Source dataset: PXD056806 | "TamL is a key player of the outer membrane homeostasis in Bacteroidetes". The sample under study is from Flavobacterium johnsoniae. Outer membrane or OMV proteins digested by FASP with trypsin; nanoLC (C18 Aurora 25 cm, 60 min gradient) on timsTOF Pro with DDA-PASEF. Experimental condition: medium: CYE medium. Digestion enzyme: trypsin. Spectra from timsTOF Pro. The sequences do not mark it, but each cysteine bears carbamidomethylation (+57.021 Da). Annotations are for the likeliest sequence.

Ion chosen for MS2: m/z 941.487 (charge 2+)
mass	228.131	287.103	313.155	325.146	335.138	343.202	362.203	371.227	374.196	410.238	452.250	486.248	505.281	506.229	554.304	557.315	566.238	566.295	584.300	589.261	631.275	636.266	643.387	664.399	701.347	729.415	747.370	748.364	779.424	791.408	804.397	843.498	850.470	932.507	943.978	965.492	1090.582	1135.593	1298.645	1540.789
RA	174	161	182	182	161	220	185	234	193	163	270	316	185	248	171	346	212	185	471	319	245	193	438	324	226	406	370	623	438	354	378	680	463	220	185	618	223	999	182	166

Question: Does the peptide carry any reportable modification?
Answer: Nope.

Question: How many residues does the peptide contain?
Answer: Its length is 18 residues.

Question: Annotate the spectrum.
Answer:
* 452.25 = y4+
* 664.40 = y6+
* 779.42 = y7+
* 850.47 = y8+
* 965.49 = y9+
* 1135.59 = y11+
* 1298.65 = y12+
* 1540.79 = y14+
* 584.30 = b6+
* 747.37 = b7+
* 804.40 = b8+
* 325.15 = b4-NH3+
* 566.30 = b6-H2O+

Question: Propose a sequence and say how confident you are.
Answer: GGVQELYGIDADIVTFGK (prob. 99%)

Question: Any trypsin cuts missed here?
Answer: Missed cleavages: none.